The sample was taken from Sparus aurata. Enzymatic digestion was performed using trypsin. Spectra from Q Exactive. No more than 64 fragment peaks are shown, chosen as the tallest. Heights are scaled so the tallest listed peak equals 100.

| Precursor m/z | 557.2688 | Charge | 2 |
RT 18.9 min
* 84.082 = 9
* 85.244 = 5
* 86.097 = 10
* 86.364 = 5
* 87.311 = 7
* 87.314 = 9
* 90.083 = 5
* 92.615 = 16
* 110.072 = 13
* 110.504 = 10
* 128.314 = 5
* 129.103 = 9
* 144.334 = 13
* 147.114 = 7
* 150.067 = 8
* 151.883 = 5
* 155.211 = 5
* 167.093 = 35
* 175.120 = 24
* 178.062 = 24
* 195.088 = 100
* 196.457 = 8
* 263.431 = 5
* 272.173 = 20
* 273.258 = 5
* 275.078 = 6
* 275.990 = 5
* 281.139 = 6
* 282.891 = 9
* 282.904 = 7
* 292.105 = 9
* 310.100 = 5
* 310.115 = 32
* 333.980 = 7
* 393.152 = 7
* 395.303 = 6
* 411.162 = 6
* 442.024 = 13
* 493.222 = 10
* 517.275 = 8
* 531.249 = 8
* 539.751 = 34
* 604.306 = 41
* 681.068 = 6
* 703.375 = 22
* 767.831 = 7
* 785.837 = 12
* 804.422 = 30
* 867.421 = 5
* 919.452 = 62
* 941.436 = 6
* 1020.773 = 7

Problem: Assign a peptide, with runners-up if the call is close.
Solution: GHDTVSAAAER
Estimated confidence: secure, 99%

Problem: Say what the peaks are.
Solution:
b2 195.088
y9 919.452
y6 604.306
a2 167.093
b3 310.115
y8 804.422
y1 175.120
y7 703.375
imm. H 110.072
b3-H2O 292.105
y5 517.275
b4-H2O 393.152
b4 411.162